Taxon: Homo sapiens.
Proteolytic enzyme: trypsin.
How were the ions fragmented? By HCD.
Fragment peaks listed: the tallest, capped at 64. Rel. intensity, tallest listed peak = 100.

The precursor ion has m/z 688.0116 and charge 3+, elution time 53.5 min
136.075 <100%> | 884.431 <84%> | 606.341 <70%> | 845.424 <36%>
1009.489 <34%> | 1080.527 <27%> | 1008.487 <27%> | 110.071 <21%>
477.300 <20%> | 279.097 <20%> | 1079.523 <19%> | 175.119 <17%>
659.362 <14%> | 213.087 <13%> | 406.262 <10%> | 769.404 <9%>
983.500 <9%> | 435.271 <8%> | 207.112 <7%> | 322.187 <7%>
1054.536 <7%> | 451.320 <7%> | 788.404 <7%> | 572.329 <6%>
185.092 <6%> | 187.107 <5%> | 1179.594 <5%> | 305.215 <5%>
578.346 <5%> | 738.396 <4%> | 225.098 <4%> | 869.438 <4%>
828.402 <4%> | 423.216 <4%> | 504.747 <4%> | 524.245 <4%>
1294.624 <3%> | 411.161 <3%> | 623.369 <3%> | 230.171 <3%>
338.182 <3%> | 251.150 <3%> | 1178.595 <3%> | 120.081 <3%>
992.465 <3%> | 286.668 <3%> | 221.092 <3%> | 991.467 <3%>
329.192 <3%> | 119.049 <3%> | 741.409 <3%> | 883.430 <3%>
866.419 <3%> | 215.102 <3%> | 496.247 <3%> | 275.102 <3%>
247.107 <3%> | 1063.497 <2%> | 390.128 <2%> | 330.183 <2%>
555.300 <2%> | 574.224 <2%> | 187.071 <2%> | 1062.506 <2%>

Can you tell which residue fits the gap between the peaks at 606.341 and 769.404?
Difference 163.063, in line with tyrosine (Y) (residue mass 163.063).

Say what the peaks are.
H immonium 110.071 | F immonium 120.081 | Y immonium 136.075 | y1 175.119 | int. GE 187.071 | int. DV-CO 187.107 | int. DV 215.102 | int. YG 221.092 | int. SH 225.098 | int. HL 251.150 | int. YD 279.097 | y4++ 286.668 | whole tag 305.215 | y2 322.187 | y5++ 330.183 | int. SHL 338.182 | b1 406.262 | int. GESH 411.161 | y7++ 423.216 | y3 435.271 | b2 477.300 | y8++ 504.747 | y4-NH3 555.300 | y4 572.329 | a3 578.346 | b3 606.341 | y5 659.362 | a4 741.409 | b4 769.404 | y6 788.404 | y7-NH3 828.402 | y7 845.424 | b5-H2O 866.419 | b5 884.431 | b6 983.500 | y8-NH3 991.467 | y8-NH3 13C 992.465 | y8 1008.487 | y8 13C 1009.489 | b7 1054.536 | y9-NH3 1062.506 | y9 1079.523 | y10 1178.595

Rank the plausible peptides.
#1 (+304.21)-TAEYDVAYGESHLFR	99%

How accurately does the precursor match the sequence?
Theory gives m/z 688.0115; the error is then +0.1 ppm.